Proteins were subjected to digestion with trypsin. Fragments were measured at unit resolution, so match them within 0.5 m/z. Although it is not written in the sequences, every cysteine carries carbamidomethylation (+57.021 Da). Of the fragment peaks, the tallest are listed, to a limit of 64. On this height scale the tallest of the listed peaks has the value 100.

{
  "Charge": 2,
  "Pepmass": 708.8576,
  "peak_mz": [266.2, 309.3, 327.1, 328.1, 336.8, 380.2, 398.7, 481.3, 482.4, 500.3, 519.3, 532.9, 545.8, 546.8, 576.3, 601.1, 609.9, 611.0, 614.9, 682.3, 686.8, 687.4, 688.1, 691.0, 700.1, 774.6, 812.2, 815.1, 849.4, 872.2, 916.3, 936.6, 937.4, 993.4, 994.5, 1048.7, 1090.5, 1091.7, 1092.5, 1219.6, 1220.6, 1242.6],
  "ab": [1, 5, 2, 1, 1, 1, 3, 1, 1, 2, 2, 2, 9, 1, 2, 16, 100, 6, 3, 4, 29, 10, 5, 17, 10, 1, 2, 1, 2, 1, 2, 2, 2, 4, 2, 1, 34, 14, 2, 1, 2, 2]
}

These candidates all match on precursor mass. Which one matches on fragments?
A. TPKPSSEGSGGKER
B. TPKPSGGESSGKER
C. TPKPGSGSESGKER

Option: C; peptide: TPKPGSGSESGKER.

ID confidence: 99%
Fragment ions: {"b3-H2O+": 309.3, "y11++": 545.8, "y5+": 576.3, "y12-H2O++": 601.1, "y12++": 609.9, "y6-H2O+": 687.4, "precursor-H2O++": 700.1, "y10+": 993.4, "y10+ isotope": 994.5, "y11+": 1090.5, "y11+ isotope": 1091.7, "b13+": 1242.6}